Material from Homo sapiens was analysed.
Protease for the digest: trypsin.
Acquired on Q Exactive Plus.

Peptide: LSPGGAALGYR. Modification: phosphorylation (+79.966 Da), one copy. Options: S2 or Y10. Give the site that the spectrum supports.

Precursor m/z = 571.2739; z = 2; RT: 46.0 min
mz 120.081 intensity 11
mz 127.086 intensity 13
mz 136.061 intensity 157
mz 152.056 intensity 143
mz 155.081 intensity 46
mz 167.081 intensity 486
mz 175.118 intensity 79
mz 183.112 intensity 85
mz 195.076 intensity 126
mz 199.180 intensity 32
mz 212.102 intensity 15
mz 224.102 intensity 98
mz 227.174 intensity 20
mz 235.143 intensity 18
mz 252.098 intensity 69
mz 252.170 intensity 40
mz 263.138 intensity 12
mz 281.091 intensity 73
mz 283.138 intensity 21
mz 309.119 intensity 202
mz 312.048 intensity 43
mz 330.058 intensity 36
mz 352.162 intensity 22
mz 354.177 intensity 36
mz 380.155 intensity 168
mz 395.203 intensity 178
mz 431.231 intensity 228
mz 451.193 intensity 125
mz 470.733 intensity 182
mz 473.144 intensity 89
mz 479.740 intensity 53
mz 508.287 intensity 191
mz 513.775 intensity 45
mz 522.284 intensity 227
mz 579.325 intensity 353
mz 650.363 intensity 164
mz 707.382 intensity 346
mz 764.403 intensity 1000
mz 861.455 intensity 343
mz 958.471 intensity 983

S2 accounts for y5 at 579.325, y7 at 707.382 and y8 at 764.403, which Y10 cannot do. The modification sits at S2, so the peptide is LS(ph)PGGAALGYR.

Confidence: firm, 99%
Explained peaks: 127.086 [internal PG-CO] | 155.081 [internal PG] | 175.118 [y1] | 183.112 [b2-H3PO4] | 212.102 [internal PGG] | 281.091 [b2] | 283.138 [internal PGGA] | 354.177 [internal PGGAA] | 395.203 [y3] | 431.231 [y9++] | 508.287 [y4] | 522.284 [p-H3PO4++] | 579.325 [y5] | 650.363 [y6] | 707.382 [y7] | 764.403 [y8] | 861.455 [y9]